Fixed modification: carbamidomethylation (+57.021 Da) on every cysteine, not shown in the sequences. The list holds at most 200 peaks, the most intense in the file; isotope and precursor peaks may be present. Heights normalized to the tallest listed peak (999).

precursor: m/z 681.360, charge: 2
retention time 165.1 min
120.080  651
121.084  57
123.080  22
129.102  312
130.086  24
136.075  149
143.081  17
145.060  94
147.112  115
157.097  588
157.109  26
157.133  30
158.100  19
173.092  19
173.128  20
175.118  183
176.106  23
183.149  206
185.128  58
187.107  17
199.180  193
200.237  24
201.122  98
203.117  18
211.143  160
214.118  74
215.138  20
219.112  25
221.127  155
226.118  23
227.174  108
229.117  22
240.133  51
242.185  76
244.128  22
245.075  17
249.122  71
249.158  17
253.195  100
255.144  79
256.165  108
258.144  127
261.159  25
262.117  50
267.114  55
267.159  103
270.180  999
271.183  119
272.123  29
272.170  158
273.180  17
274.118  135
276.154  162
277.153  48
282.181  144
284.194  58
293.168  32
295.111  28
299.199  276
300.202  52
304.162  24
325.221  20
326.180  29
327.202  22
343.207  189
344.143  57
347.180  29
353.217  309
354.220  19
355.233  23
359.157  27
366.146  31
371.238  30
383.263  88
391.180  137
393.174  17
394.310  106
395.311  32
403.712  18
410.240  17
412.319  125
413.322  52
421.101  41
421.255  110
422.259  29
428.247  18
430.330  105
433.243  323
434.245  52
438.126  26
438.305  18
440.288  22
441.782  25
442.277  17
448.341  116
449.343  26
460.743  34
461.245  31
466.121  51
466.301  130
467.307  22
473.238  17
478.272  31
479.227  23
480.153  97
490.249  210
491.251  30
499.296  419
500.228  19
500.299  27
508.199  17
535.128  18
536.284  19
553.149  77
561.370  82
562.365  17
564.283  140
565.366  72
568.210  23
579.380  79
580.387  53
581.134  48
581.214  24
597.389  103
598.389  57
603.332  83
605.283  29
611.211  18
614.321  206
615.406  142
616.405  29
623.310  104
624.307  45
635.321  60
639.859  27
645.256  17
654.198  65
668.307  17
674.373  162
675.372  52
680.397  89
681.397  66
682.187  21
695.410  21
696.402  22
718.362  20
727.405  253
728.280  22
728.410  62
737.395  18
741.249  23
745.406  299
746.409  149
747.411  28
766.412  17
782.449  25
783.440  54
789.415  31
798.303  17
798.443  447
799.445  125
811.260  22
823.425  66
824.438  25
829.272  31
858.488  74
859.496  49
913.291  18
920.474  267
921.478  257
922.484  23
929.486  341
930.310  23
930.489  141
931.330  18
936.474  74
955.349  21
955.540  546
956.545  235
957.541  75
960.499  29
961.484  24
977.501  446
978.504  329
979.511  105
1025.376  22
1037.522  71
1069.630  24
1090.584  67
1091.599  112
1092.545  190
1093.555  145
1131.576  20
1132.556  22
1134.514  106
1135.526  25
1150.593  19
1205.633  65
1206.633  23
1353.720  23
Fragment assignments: 175.118 is y1+, 272.170 is y2+, 343.207 is y3+, 442.277 is y4+, 499.296 is y5+, 614.321 is y6+, 727.405 is y7+, 798.443 is y8+, 929.486 is y9+, 1092.545 is y10+, 1205.633 is y11+, 157.097 is b1+, 270.180 is b2+, 433.243 is b3+, 564.283 is b4+, 635.321 is b5+, 157.109 is y1-H2O+, 255.144 is y2-NH3+, 326.180 is y3-NH3+, 129.102 is a1+, 242.185 is a2+, 536.284 is a4+, 272.123 is internal DGV, 366.146 is internal YMA, 479.227 is internal LYMA, 136.075 is Imm-Y, 158.100 is b1+ M+1, 271.183 is b2+ M+1, 434.245 is b3+ M+1, 500.299 is y5+ M+1, 728.410 is y7+ M+1, 799.445 is y8+ M+1, 930.489 is y9+ M+1, 1093.555 is y10+ M+1, 1206.633 is y11+ M+1
What it could be: {"(carb)-LLYMAIDGVAPR": "confident"}
Chemical formula: C61H100N16O17S
Calculated mass: 1360.7173 Da
Explained intensity: 34%
From protein: 5'-3' exoribonuclease 2 (XRN2, Q9H0D6)
Species: Homo sapiens
Measured neutral mass: 1360.705 Da
Order taken from the database: none

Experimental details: Species sampled: Homo sapiens. Conditions of this sample: run type: fraction series; strain: HEK293; material: cells; dose: 1 mg peptide; fraction: 01. Digestion of the proteins employed trypsin. How were the ions fragmented? By HCD.